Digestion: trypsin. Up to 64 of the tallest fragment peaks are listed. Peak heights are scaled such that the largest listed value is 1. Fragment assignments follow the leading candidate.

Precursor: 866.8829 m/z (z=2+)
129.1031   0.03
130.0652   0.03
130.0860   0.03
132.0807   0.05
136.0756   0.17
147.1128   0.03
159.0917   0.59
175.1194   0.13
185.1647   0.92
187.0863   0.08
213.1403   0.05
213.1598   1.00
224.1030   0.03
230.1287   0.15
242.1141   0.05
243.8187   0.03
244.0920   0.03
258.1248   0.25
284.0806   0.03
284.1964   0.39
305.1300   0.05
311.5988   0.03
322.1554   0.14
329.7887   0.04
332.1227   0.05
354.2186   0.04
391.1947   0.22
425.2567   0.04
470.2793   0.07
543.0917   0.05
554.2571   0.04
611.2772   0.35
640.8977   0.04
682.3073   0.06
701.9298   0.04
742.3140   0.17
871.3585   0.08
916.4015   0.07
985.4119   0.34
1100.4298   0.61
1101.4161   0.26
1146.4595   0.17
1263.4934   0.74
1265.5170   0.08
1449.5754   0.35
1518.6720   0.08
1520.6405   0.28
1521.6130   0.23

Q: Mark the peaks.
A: 175.1194 y1 +R, 391.1947 y3 +SE, 554.2571 y4 +Y, 611.2772 y5 +G, 742.3140 y6 +M, 871.3585 y7 +E, 985.4119 y8 +N, 1100.4298 y9 +D, 1263.4934 y10 +Y, 1449.5754 y11 +W, 213.1598 b2 +VL, 284.1964 b3 +A, 470.2793 b4 +W, 185.1647 a2, 230.1287 int. AW-CO, 244.0920 int. NE, 258.1248 int. AW, 136.0756 imm Y, 159.0917 imm W

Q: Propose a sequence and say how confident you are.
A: VLAWYDNEMGYSER (confidence 0.99)

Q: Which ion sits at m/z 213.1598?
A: The peak at m/z 213.1598 is the ion b2, which here means the first 2 residues (VL), charge 1+.

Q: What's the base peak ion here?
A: m/z 213.1598, ion b2, the first 2 residues (VL), charge 1+.